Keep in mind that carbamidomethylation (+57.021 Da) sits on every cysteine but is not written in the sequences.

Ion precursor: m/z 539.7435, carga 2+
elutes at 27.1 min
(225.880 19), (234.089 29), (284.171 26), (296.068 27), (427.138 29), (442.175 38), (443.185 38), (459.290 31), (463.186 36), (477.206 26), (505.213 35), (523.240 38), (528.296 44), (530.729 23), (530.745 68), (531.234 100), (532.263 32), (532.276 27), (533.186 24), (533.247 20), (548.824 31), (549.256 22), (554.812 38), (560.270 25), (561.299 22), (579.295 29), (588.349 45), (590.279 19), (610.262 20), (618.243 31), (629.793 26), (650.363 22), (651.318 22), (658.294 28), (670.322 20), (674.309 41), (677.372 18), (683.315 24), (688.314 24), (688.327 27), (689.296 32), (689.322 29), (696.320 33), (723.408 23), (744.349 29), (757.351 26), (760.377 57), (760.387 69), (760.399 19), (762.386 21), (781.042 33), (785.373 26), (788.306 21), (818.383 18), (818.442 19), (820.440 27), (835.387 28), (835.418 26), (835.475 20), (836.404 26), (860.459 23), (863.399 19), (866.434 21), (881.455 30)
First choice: ENFCMIHK - very high, 98%
Precursor error: -1.0 ppm
Explained intensity: 18%
Backbone bonds with an ion: 4 of 7
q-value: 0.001
Taxon: Candidatus Lokiarchaeum
Precursor neutral mass: 1077.472 Da
Order not shown by the fragments: E1-N2, M5-I6, H7-K8
Marked peaks: y2 (284.171); y4 (528.296); y5 (688.327); y6 (835.387); y6-NH3 (818.383); b4-H2O (533.186); parent-H2O^2 (530.745); parent-NH3^2 (531.234)

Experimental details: Material from Candidatus Lokiarchaeum ossiferum was analysed. Sample conditions: material: formaldehyde-crosslinked cell lysate; treatment: IgG beads (control); extract: immunoprecipitation, on-bead digest. The protease used was trypsin. Instrument: timsTOF HT.